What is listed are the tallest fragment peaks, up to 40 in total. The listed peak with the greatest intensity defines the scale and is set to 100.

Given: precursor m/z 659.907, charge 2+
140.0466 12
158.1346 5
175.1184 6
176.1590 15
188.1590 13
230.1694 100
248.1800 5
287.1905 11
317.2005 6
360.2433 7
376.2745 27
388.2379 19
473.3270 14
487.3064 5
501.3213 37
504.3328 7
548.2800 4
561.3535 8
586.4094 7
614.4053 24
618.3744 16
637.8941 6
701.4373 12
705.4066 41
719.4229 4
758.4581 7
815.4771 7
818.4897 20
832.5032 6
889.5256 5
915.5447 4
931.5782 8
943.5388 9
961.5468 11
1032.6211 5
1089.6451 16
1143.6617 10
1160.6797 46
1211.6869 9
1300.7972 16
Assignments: 376.2745 -> y1 +K[TMT6plex] | 504.3328 -> y2 +Q | 561.3535 -> y3 +G | 618.3744 -> y4 +G | 705.4066 -> y5 +S | 818.4897 -> y6 +I | 931.5782 -> y7 +L | 1032.6211 -> y8 +T | 287.1905 -> b1 +[TMT6plex]-G | 388.2379 -> b2 +T | 501.3213 -> b3 +L | 614.4053 -> b4 +I | 701.4373 -> b5 +S | 758.4581 -> b6 +G | 815.4771 -> b7 +G | 943.5388 -> b8 +Q | 487.3064 -> y2-NH3 | 360.2433 -> a2 | 473.3270 -> a3 | 586.4094 -> a4 | 915.5447 -> a8 | 230.1694 -> intact tag
Sequence: [TMT6plex]-GTLISGGQK[TMT6plex] (confidence 60%); or [TMT6plex]-GTLLSGGQK[TMT6plex] (confidence 40%)

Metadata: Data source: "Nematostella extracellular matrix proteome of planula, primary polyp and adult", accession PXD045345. The biological material was derived from Nematostella vectensis. Recorded for this sample: material: decellularized mesoglea (extracellular matrix). enzyme=trypsin. Instrument of acquisition: Q Exactive.